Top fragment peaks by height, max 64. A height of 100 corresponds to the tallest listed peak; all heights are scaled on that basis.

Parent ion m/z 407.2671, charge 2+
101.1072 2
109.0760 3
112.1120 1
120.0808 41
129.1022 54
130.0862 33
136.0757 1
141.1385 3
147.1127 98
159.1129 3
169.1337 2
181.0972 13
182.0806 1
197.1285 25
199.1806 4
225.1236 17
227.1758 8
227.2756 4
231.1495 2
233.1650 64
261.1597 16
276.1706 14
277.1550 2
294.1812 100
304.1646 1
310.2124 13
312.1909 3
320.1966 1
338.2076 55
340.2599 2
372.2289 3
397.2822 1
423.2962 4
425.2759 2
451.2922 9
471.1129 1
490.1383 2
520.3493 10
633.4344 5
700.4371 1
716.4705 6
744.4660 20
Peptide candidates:
- T(-18.01)PLLLFK: good
Modifications: dehydration on T1; Monoisotopic mass: 812.5160 Da; Share of listed intensity explained: 72%; Backbone bonds with an ion: 4 of 6
Ion assignments:
  147.1127 y1
  633.4344 y5
  181.0972 b2
  294.1812 b3
  520.3493 b5
  129.1022 y1-H2O
  130.0862 y1-NH3
  277.1550 y2-NH3
  276.1706 b3-H2O
  199.1806 int LL-CO
  227.1758 int LL
  233.1650 int LF-CO
  261.1597 int LF
  340.2599 int LLL
  101.1072 imm(K)
  120.0808 imm(F)

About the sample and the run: Proteins were digested with trypsin. Dissociation method: HCD.